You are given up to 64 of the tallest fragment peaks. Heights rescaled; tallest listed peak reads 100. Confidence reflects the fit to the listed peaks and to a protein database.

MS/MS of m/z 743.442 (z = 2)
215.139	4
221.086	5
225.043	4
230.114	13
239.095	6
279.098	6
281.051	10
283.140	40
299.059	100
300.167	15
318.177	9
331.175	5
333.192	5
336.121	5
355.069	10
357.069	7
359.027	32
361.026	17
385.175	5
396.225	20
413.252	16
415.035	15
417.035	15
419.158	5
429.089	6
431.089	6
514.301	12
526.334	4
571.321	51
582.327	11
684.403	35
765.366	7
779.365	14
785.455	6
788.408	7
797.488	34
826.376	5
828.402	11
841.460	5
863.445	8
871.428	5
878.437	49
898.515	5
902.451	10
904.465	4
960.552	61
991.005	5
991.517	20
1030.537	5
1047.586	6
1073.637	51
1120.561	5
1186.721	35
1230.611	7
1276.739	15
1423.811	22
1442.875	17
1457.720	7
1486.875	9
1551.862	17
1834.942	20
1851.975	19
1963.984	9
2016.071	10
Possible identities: {"K[Carbamyl]QILYLLGPVGGGK": "fairly high, 90%"}
Formula: C69H116N18O18
Theoretical neutral mass: 1484.8715 Da
Share of listed intensity explained: 39%
Order not fixed by the main ion series: K1-Q2, P9-V10, G11-K14
Ion assignments: 960.552 -> y10, 571.321 -> y7, 1073.637 -> y11, 283.140 -> b2-NH3, 684.403 -> y8, 1186.721 -> y12, 797.488 -> y9, 396.225 -> b3-NH3, 413.252 -> b3, 300.167 -> b2, 514.301 -> y6, 318.177 -> y4, 785.455 -> b6-NH3, 526.334 -> b4

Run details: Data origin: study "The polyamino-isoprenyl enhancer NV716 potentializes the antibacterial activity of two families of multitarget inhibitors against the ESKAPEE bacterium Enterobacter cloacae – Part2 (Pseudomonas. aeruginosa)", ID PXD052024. Sample source (organism): Pseudomonas aeruginosa BWHPSA046. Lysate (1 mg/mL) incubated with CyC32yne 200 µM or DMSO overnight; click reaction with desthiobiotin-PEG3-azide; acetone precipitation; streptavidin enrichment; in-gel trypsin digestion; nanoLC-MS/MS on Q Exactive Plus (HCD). Conditions of this sample: strain: PAO1; material: total cell lysate; extract: streptavidin enrichment of desthiobiotin-clicked proteins. Protein cleavage by trypsin. Which instrument? Q Exactive Plus. Multiply charged fragments may be listed at their singly charged m/z, since the data were charge-deconvoluted.